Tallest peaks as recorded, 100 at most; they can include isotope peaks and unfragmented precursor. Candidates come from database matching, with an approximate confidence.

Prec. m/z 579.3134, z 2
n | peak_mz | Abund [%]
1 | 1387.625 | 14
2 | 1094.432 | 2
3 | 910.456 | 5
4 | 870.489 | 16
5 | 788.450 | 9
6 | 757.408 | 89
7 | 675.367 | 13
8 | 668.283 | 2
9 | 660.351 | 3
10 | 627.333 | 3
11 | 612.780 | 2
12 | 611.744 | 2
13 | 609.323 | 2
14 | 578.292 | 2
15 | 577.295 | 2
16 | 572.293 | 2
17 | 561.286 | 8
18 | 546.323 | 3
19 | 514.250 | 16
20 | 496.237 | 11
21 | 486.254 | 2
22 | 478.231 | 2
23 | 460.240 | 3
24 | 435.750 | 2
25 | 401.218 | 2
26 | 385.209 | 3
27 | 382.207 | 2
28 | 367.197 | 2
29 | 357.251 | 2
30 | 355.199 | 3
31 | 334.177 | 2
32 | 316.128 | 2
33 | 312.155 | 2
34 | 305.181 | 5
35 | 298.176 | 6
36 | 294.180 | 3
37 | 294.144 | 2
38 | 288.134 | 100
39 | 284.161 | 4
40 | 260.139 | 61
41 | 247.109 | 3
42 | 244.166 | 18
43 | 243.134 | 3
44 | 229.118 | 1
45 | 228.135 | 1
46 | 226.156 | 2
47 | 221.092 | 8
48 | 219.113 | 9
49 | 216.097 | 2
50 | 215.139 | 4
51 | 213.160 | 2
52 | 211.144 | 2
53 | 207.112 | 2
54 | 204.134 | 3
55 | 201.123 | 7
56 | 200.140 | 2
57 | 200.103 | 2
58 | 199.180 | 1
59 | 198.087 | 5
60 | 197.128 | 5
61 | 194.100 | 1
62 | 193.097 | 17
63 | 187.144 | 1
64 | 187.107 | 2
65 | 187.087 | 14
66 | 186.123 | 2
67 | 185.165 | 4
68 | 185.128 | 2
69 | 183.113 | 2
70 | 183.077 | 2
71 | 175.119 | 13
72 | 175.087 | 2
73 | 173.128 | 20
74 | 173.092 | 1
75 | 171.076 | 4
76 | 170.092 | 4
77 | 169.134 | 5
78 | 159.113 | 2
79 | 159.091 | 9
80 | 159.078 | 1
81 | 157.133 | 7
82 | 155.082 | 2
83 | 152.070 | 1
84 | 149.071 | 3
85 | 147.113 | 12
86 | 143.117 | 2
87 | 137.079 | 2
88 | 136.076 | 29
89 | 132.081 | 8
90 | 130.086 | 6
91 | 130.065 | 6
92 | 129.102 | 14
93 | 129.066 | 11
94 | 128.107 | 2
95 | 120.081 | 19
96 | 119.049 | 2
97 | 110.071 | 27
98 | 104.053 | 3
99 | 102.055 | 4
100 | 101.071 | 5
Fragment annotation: 102.055 immonium E, 129.102 y1-H2O+, 130.086 y1-NH3+, 147.113 y1+, 159.091 immonium W, 169.134 internal-PV-CO, 173.128 internal-VT-CO, 183.113 internal-VT-H2O, 197.128 internal-PV, 201.123 internal-VT, 211.144 internal-IP, 226.156 y2-H2O+, 244.166 y2+, 260.139 a2+, 288.134 b2+, 298.176 internal-PVT, 355.199 y3-H2O+, 385.209 internal-PVTS, 401.218 b3+, 435.750 y8++, 460.240 y4+, 514.250 internal-PVTSE, 561.286 y5+, 660.351 y6+, 757.408 y7+, 870.489 y8+
Assignment: TWIPVTSEPK
P(correct): 99%
Modifications: none | Theoretical neutral mass: 1156.6128 Da | Mass error: -0.5 ppm | Share of listed intensity explained: 54% | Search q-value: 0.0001 | Source protein: Titin isoform X1 (ttn.1, A0AC58GHJ4) | Residues: 10542-10551 | Species: Danio rerio

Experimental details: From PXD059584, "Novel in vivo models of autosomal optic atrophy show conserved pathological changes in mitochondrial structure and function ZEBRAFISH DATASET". Taxonomy: Danio rerio. Experimental condition: material: larval heads. Digestion enzyme: trypsin. Run on Q Exactive. Note that fragments of known charge are reported as if singly charged.